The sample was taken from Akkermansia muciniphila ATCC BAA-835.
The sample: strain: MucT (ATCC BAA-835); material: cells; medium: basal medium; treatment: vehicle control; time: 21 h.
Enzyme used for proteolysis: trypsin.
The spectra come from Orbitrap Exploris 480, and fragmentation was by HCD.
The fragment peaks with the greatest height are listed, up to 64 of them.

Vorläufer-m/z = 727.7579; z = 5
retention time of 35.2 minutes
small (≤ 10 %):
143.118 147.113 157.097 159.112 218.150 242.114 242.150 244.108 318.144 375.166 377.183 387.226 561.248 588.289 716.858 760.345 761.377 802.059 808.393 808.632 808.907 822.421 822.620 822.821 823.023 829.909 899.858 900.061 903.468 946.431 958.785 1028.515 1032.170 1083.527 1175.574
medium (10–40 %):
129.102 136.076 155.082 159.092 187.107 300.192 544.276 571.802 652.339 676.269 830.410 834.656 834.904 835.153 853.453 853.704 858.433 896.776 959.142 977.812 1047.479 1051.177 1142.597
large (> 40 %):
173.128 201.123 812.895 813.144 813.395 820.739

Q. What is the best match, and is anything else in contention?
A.
* SIVSPGYGWDLGELNRMTPEEKKTWTDYYAK	99%

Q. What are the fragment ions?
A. 147.113: y1, 218.150: y2, 544.276: y4, 760.345: y6, 946.431: y7, 1047.479: y8, 588.289: y9^2+, 652.339: y10^2+, 716.858: y11^2+, 829.909: y13^2+, 858.433: y21^3+, 896.776: y22^3+, 958.785: y23^3+, 977.812: y24^3+, 1032.170: y25^3+, 1051.177: y26^3+, 1083.527: y27^3+, 201.123: b2, 300.192: b3, 387.226: b4, 761.377: b8, 1175.574: b11, 820.739: b22^3+, 959.142: b25^3+, 129.102: y1-H2O, 1028.515: b19-H2O^2+, 173.128: a2, 155.082: int(PG), 159.112: int(VS-CO), 187.107: int(VS), 242.114: int(SPG), 244.108: int(GW), 318.144: int(PGY), 375.166: int(PGYG), 561.248: int(PGYGW), 676.269: int(PGYGWD), 136.076: immonium Y, 159.092: immonium W, 830.410: y13^2+ isotope

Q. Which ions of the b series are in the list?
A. b2, b3, b4, b8, b11, b22 and b25.

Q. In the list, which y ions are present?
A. y1, y2, y4, y6, y7, y8, y9, y10, y11, y13, y21, y22, y23, y24, y25, y26 and y27.